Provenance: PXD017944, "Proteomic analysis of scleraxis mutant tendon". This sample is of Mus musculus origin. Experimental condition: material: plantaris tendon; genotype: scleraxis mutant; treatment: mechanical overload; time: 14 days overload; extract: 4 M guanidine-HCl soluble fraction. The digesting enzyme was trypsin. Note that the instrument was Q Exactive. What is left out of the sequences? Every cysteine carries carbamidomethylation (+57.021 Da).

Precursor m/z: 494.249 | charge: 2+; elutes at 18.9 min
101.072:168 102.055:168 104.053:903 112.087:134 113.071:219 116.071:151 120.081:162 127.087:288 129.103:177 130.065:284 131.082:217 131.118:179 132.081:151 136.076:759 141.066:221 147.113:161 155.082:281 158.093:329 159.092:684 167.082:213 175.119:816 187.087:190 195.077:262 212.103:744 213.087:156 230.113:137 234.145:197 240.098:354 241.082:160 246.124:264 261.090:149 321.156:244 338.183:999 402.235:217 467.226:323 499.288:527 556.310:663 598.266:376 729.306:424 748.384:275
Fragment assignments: y1 +K (147.113), y2 +S (234.145), y4 +PA (402.235), y5 +P (499.288), y6 +G (556.310), y1-H2O (129.103), b2-H2O (141.066), a2 (131.082), immonium W (159.092)
Leading candidate: GTSWGPPASK, probability 99%
Modifications: none; Monoisotopic mass: 986.4821 Da; Intensity explained: 23%; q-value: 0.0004; Order not fixed by the main ion series: G1-W4, P7-A8